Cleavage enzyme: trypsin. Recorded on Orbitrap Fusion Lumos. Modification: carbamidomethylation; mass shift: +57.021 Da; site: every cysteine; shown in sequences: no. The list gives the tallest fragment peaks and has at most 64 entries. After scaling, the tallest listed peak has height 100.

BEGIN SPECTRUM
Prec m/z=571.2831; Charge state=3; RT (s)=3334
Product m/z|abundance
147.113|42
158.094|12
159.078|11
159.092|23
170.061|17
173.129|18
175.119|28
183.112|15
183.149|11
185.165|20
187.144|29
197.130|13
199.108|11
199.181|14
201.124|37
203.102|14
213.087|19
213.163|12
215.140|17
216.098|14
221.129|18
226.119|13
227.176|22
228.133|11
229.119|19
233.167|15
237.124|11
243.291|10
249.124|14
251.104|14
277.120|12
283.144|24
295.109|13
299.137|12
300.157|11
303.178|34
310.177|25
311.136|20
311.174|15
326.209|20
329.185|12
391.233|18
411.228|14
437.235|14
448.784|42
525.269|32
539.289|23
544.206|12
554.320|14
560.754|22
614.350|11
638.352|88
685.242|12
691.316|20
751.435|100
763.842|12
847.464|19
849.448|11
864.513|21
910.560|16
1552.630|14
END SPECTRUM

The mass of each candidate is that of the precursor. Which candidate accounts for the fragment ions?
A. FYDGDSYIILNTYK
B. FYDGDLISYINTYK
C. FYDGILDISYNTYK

Option A, FYDGDSYIILNTYK.

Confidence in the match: 0.99
Peak assignments: y1 147.113, y2 310.177, y3 411.228, y4 525.269, y5 638.352, y6 751.435, y7 864.513, b2 311.136, b6 685.242, a2 283.144